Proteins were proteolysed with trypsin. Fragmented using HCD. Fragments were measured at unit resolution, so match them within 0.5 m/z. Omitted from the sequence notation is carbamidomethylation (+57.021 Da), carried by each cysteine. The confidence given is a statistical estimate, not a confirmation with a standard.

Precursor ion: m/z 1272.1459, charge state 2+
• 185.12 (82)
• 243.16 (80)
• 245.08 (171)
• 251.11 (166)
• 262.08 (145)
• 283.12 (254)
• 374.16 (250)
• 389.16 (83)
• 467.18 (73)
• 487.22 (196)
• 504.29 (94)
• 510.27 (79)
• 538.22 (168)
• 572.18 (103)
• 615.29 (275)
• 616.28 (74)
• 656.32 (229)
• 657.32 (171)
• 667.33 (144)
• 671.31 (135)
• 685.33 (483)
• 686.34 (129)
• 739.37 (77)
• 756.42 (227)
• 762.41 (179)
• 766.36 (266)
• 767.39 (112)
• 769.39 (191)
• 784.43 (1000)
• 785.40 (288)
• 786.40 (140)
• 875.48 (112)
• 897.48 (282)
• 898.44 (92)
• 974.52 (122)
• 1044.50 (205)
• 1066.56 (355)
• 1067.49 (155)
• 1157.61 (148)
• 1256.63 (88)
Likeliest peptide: LHTDAFVPGQPFELQFLVLENE
Estimated confidence: 90%
Could also be: n/a
Formula: C119H175N27O35
Monoisotopic mass: 2542.2744 Da
Matched intensity: 61%
Precursor neutral mass: 2542.277 Da
Peak assignments:
245.08 y(2)-NH3
251.11 b(2)
262.08 y(2)
374.16 y(3)-NH3
467.18 b(4)
487.22 y(4)-NH3
504.29 y(4)
510.27 a(5)
538.22 b(5)
667.33 b(6)-H2O
685.33 b(6)
686.34 b(6) M+1
756.42 a(7)
766.36 b(7)-H2O
767.39 b(7)-H2O M+1
784.43 b(7)
785.40 b(7) M+1
974.52 y(8)-NH3
1066.56 b(10)
1067.49 b(10) M+1